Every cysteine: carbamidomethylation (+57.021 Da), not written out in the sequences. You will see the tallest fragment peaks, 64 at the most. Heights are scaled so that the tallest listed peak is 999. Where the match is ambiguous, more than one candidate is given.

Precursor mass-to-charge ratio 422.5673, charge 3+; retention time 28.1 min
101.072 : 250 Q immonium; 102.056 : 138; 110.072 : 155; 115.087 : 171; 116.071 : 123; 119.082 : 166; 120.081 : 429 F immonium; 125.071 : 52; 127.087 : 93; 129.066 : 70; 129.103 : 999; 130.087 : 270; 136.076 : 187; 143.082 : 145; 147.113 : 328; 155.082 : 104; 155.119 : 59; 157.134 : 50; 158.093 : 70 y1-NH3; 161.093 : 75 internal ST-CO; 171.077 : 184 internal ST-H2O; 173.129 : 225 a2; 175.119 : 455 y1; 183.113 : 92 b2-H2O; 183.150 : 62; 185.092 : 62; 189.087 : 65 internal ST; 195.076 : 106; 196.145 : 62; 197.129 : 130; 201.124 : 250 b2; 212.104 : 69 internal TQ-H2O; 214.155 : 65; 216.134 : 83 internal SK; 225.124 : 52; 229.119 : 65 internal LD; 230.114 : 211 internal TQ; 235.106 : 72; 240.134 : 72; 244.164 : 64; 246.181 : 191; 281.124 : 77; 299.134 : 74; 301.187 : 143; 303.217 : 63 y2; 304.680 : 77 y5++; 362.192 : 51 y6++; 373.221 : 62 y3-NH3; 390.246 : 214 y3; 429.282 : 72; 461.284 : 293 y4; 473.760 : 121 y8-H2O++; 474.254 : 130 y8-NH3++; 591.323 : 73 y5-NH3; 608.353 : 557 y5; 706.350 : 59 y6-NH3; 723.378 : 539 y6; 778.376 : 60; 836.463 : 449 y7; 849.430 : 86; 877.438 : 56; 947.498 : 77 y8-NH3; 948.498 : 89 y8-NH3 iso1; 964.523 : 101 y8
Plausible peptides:
* ISTQLDFASKR (near certain)
Chemical formula: C55H92N16O18
Calculated monoisotopic mass: 1264.6776 Da
Mass error: +2.0 ppm
Share of listed intensity explained: 54%
Backbone bonds with an ion: 9 of 10
Protein's organism: Homo sapiens

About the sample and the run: The sample analysed here came from Homo sapiens. The sample: strain: primary human umbilical vein endothelial cells (HUVEC); material: cells; extract: nuclear protein fraction; treatment: untreated control; method: Q Exactive, data-dependent label-free. The proteins underwent trypsin digestion. Spectra were acquired by HCD fragmentation.